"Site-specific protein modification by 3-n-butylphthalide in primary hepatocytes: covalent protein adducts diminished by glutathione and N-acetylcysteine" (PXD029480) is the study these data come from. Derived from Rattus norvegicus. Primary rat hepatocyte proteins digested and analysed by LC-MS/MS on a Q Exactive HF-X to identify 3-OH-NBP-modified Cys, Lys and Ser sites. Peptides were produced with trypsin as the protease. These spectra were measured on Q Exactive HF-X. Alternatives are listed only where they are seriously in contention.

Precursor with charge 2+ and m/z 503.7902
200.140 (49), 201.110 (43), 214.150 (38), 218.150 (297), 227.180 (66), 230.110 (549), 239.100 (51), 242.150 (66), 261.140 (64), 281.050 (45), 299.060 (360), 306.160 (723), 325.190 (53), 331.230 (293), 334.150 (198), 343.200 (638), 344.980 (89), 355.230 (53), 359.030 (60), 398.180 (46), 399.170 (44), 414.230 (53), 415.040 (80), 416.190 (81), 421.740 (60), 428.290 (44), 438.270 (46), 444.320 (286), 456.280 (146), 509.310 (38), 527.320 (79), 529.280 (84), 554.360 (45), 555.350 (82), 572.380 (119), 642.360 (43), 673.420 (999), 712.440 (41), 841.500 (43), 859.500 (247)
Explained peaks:
* 200.140 = y2-H2O
* 214.150 = y4-NH3++
* 218.150 = y2
* 242.150 = internal-QL
* 306.160 = a2
* 331.230 = y3
* 334.150 = b2
* 355.230 = internal-QLL
* 398.180 = internal-WTQ-H2O
* 416.190 = internal-WTQ
* 421.740 = y7-NH3++
* 444.320 = y4
* 456.280 = internal-TQLL
* 555.350 = y5-NH3
* 572.380 = y5
* 673.420 = y6
* 841.500 = y7-H2O
* 859.500 = y7
Proposed peptide: FWTQLLAK
Confidence in the match: confident, 99%
Modified residues: none
Formula: C50H75N11O11
Calculated monoisotopic mass: 1005.5648 Da
Mass error: +1.1 ppm
Share of listed intensity explained: 59%
Cleavages seen: 6 of 7
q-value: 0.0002
Order not shown by the fragments: A7-K8